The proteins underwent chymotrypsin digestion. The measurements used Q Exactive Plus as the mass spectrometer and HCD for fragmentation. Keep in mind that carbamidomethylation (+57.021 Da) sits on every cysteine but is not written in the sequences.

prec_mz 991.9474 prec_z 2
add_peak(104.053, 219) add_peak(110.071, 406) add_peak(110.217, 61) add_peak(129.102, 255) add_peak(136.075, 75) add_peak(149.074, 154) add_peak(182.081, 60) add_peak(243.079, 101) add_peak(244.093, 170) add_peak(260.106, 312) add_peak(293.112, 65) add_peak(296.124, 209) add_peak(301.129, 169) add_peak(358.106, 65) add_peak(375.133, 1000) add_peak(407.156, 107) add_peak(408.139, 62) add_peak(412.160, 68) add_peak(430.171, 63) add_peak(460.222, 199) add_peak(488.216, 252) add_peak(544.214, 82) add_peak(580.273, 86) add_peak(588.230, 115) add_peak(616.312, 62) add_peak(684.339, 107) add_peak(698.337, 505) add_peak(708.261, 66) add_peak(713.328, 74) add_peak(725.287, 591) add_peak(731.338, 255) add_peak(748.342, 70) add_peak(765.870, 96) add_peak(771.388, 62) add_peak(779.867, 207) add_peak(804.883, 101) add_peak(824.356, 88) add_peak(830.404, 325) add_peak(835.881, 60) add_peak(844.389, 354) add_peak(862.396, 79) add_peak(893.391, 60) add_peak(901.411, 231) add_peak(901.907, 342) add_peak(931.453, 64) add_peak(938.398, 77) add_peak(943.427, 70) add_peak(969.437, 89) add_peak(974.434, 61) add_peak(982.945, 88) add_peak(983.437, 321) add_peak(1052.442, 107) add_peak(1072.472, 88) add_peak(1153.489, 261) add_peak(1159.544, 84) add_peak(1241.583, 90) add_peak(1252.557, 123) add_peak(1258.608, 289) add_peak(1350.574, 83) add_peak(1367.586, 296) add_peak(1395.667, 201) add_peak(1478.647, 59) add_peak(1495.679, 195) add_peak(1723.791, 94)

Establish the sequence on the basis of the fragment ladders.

The precursor sits at m/z 991.9474 with charge 2+, so the neutral mass is 1981.880 Da.

y series (read from the C-terminus; start 19.018, water plus a proton):
y1 182.081: +163.063 = Y
y2 296.124: +114.043 = N
y4 588.230: +292.106 = tentatively E + Y, order unknown
y5 725.287: +137.057 = H
y6 824.356: +99.069 = V
y7 938.398: +114.042 = N
y8 1052.442: +114.044 = N
y9 1153.489: +101.047 = T
y10 1252.557: +99.068 = V
y11 1367.586: +115.029 = D
y12 1495.679: +128.093 = K
y14 1723.791: +228.112 = tentatively D + L/I, or E + V, or M + P, order unknown
Intact peptide (MH+) less the final y ion: 259.10 = tentatively C(+57.02) + V, or M + Q, order unknown

b ions: N-terminus first, starting mass one proton (1.007):
b2 260.106: +259.099 = tentatively C(+57.02) + V, or M + Q, order unknown
b3 375.133: +115.027 = D
b4 488.216: +113.083 = L/I
b5 616.312: +128.096 = K
b6 731.338: +115.026 = D
b7 830.404: +99.066 = V
b8 931.453: +101.049 = T
b10 1159.544: +228.091 = tentatively M + P, or N + N, order unknown
b11 1258.608: +99.064 = V
b12 1395.667: +137.059 = H

From these steps alone: <259.099>DLKDVTNNVH<292.106>NY. L stands for leucine or isoleucine, which have the same mass.

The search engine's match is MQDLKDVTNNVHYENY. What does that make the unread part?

MQ accounts for the 259.099 gap (calc. 259.099).
YE accounts for the 292.106 gap (calc. 292.106).
Whole peptide: calculated 1981.884 Da, measured 1981.880.

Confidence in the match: 0.99
Matched peaks:
- b3, 375.133
- y5, 725.287
- b12^2, 698.337
- imm. H, 110.071
- b14^2, 844.389
- b15^2 isotope, 901.907
- b7, 830.404
- precursor-NH3^2, 983.437
- b2, 260.106
- y11, 1367.586
- b11, 1258.608
- y9, 1153.489
- b6, 731.338
- b4, 488.216
- b15^2, 901.411
- imm. M, 104.053
- y2, 296.124
- b13^2, 779.867
- b12, 1395.667
- a4, 460.222
- y12, 1495.679
- QD internal, 244.093
- HY internal, 301.129
- y10, 1252.557
- y4, 588.230
- y3-H2O, 407.156
- y8, 1052.442
- y13^2, 804.883
- b2-NH3, 243.079
- y14, 1723.791
- b11-NH3, 1241.583
- precursor-H2O^2, 982.945
- y6, 824.356
- b10^2, 580.273
- b10, 1159.544
- HYEN internal, 544.214
- y14^2, 862.396
- y7, 938.398
- imm. Y, 136.075
- b6-H2O, 713.328
- y12^2, 748.342
- HYE-H2O internal, 412.160
- y5-NH3, 708.261
- b3-NH3, 358.106
- YE internal, 293.112
- b8, 931.453
- HYE internal, 430.171
- b5, 616.312
- y3-NH3, 408.139
- b14-NH3^2, 835.881
- y1, 182.081
- y12-NH3, 1478.647